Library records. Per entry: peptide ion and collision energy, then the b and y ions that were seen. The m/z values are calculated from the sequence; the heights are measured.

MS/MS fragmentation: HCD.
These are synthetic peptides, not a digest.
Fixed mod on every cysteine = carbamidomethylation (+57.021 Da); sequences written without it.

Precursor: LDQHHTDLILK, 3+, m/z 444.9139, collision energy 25
147.113: 222 [y1]
187.144: 21 [y3(2+)]
229.118: 93 [b2]
260.197: 93 [y2]
351.723: 12 [y6(2+)]
420.253: 49 [y7(2+)]
424.188: 100 [b7(2+)]
480.730: 223 [b8(2+)]
486.365: 32 [y4]
488.782: 147 [y8(2+)]
537.272: 129 [b9(2+)]
552.812: 100 [y9(2+)]
593.814: 38 [b10(2+)]
610.325: 999 [y10(2+)]
702.440: 76 [y6]
839.499: 98 [y7]
847.369: 20 [b7]
960.453: 98 [b8]
1073.537: 78 [b9]

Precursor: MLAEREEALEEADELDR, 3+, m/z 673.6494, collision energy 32
175.119: 370 [y1]
245.132: 263 [b2]
290.146: 155 [y2]
301.160: 6 [b5(2+)]
316.169: 47 [b3]
324.153: 11 [y5(2+)]
359.672: 13 [y6(2+)]
365.681: 7 [b6(2+)]
403.230: 293 [y3]
430.203: 75 [b7(2+)]
445.212: 11 [b4]
465.721: 98 [b8(2+)]
522.263: 24 [b9(2+)]
532.273: 507 [y4]
586.784: 31 [b10(2+)]
601.313: 30 [b5]
647.299: 628 [y5]
651.306: 7 [b11(2+)]
718.337: 674 [y6]
730.355: 46 [b6]
787.868: 62 [y13(2+)]
847.379: 652 [y7]
852.390: 79 [y14(2+)]
859.398: 297 [b7]
887.908: 999 [y15(2+)]
930.435: 779 [b8]
944.450: 357 [y16(2+)]
976.422: 489 [y8]
1043.519: 354 [b9]
1089.506: 76 [y9]
1160.543: 32 [y10]
1172.562: 179 [b10]
1289.586: 9 [y11]
1301.604: 28 [b11]
1418.628: 9 [y12]

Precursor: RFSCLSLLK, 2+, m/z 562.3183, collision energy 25
147.113: 891 [y1]
260.197: 559 [y2]
304.177: 17 [b2]
332.665: 25 [b5(2+)]
373.281: 90 [y3]
376.181: 167 [b6(2+)]
391.209: 10 [b3]
432.723: 65 [b7(2+)]
460.313: 83 [y4]
489.266: 87 [b8(2+)]
551.240: 42 [b4]
573.397: 18 [y5]
664.324: 113 [b5]
733.428: 11 [y6]
751.356: 324 [b6]
820.460: 18 [y7]
864.440: 999 [b7]
967.528: 54 [y8]
977.524: 924 [b8]

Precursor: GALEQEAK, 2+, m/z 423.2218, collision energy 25
129.066: 150 [b2]
147.113: 327 [y1]
218.150: 999 [y2]
242.150: 59 [b3]
302.650: 35 [y5(2+)]
347.193: 665 [y3]
499.251: 26 [b5]
604.294: 172 [y5]
699.331: 79 [b7]
717.378: 86 [y6]

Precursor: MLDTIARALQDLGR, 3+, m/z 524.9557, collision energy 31
173.116: 5 [y3(2+)]
175.119: 11 [y1]
232.140: 5 [y2]
245.132: 67 [b2]
345.224: 101 [y3]
360.159: 23 [b3]
401.218: 3 [b7(2+)]
436.737: 3 [b8(2+)]
460.251: 13 [y4]
461.206: 7 [b4]
464.770: 10 [y8(2+)]
500.288: 80 [y9(2+)]
556.830: 79 [y10(2+)]
588.310: 20 [y5]
607.354: 245 [y11(2+)]
664.868: 999 [y12(2+)]
701.394: 7 [y6]
721.410: 361 [y13(2+)]
772.431: 13 [y7]
872.466: 6 [b8]